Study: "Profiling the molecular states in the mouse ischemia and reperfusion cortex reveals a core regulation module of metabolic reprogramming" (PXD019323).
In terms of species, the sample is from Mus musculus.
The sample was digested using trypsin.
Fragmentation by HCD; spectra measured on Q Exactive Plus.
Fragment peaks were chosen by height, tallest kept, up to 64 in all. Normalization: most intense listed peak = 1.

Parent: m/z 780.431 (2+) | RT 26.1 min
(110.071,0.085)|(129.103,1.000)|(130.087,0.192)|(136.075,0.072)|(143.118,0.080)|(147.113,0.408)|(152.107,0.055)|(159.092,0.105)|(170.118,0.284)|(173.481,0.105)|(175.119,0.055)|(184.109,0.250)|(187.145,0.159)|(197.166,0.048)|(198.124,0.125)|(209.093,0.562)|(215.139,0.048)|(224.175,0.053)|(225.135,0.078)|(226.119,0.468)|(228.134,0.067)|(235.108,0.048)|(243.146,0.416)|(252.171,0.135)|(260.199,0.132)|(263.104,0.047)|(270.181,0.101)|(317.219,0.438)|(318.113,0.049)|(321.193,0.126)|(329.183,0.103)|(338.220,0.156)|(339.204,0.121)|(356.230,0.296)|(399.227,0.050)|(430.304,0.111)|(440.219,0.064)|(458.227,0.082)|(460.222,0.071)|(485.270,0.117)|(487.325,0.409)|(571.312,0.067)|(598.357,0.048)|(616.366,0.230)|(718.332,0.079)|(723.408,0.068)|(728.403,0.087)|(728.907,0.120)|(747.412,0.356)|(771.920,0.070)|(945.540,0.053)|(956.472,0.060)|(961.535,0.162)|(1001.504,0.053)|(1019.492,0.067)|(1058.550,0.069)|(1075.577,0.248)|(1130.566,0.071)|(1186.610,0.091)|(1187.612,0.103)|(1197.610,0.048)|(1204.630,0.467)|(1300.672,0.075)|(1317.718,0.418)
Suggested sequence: NKLENK(hib)MEGIGLK (confidence 0.90)
Modifications: hydroxyisobutyrylation on K6
Calculated mass: 1558.8389 Da
Share of listed intensity explained: 70%
Cleavages seen: 12 of 12
Protein: PRA1 family protein 3 (Arl6ip5, Q8R5J9)
Location: 146-158
Labelled peaks:
- y(1)-H2O, 129.103
- b(2)-NH3, 226.119
- y(10), 1204.630
- y(3), 317.219
- y(11), 1317.718
- b(2), 243.146
- y(5), 487.325
- y(1), 147.113
- y(7), 747.412
- b(3), 356.230
- y(9), 1075.577
- y(6), 616.366
- y(1)-NH3, 130.087
- y(8), 961.535
- b(3)-H2O, 338.220
- y(2), 260.199
- b(3)-NH3, 339.204
- b(4), 485.270
- y(4), 430.304
- y(10)-NH3, 1187.612
- int NK(hib), 329.183
- y(10)-H2O, 1186.610
- int ENK(hib), 458.227
- b(2)-H2O, 225.135
- b(11), 1300.672
- int NK(hib)M, 460.222
- b(9), 1130.566
- precursor-NH3^2, 771.920
- y(9)-NH3, 1058.550
- y(12)^2, 723.408
- int LENK(hib), 571.312
- int GIG, 228.134
- int ENK(hib)-H2O, 440.219
- int MEG, 318.113
- y(6)-H2O, 598.357